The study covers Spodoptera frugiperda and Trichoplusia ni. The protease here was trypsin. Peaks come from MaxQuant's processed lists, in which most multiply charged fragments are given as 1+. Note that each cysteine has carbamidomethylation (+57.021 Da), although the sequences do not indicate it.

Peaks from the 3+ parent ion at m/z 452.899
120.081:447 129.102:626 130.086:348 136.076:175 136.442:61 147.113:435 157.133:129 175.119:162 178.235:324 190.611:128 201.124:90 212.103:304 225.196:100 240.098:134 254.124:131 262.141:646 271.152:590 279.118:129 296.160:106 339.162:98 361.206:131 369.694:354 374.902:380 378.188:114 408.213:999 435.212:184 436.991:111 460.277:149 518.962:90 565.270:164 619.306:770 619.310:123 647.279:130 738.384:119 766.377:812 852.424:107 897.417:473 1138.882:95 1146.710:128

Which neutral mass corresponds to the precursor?
First m/z − 1.00728, then × 3: 1355.675 Da.

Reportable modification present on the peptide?
Modifications to report: none.

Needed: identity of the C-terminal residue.
The residue is lysine (K).

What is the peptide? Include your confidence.
NRHPNFMVVDK
Match confidence: 99%

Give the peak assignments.
120.08 (imm(F)) | 129.10 (y1-18) | 130.09 (y1-17) | 147.11 (y1) | 212.10 (int(PN)) | 254.12 (b2-17) | 262.14 (y2) | 271.15 (b2) | 279.12 (int(FM)) | 296.16 (y5^2+) | 361.21 (y3) | 369.69 (y6^2+) | 408.21 (b3) | 460.28 (y4) | 619.31 (b5) | 738.38 (y6) | 766.38 (b6) | 852.42 (y7) | 897.42 (b7)

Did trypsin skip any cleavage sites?
The count is 1, after R2.

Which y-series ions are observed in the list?
y1, y2, y3, y4, y5, y6 and y7.

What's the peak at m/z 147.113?
mz=147.113; ion=y1; description=the last residue (K), charge 1+

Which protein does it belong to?
V-type proton ATPase subunit F (LOC118268252, A0A2H1W7V9, Spodoptera frugiperda), residues 35 to 45; number of other genes with the same peptide: 1.